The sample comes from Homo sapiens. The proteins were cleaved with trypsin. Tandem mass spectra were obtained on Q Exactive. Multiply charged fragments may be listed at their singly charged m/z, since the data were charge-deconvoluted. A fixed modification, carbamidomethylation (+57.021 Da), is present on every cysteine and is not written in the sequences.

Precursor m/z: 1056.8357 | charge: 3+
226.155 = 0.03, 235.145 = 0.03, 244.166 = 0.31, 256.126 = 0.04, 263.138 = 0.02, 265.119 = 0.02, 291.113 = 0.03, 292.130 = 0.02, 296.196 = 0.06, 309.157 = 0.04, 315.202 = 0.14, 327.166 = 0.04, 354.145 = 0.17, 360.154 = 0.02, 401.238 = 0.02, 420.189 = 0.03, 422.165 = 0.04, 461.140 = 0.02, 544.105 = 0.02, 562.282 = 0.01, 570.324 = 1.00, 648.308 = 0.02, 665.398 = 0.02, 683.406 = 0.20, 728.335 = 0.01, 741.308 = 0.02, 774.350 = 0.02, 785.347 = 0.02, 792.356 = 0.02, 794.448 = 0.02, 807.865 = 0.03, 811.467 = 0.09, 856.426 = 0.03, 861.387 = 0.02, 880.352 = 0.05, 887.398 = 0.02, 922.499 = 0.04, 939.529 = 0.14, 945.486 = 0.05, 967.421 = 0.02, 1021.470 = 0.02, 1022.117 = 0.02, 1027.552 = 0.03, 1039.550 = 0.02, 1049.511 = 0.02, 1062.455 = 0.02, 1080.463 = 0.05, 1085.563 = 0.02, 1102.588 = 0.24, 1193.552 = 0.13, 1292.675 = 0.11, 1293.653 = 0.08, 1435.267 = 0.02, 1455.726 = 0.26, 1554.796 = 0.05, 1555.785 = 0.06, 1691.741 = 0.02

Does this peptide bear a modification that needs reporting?
Yes, the peptide carries oxidation to kynurenine on W19.

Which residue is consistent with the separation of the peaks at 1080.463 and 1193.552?
Gap: 113.089 | Match: leucine or isoleucine (L/I) | Residue mass: 113.084

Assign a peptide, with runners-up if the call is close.
* VTISCSGSSSNIGSNYVYW(kyn)YQQLPGTAPK	fairly confident

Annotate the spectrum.
226.155: y2-H2O, 235.145: internal YV-CO, 244.166: y2, 263.138: internal YV, 292.130: internal YQ, 296.196: b3-H2O, 315.202: y3, 327.166: internal PGTA, 354.145: internal YW(kyn), 401.238: b4, 420.189: internal YQQ, 422.165: internal GSNY, 570.324: y6, 648.308: b6, 665.398: y7-H2O, 683.406: y7, 774.350: b8-H2O, 792.356: b8, 794.448: y8-NH3, 811.467: y8, 922.499: y9-NH3, 939.529: y9, 1062.455: b11-H2O, 1080.463: b11, 1085.563: y10-NH3, 1102.588: y10, 1193.552: b12, 1292.675: y11, 1455.726: y12, 1554.796: y13

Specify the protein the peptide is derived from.
Immunoglobulin lambda variable 1-47 (IGLV1-47, P01700), residues 37 to 65.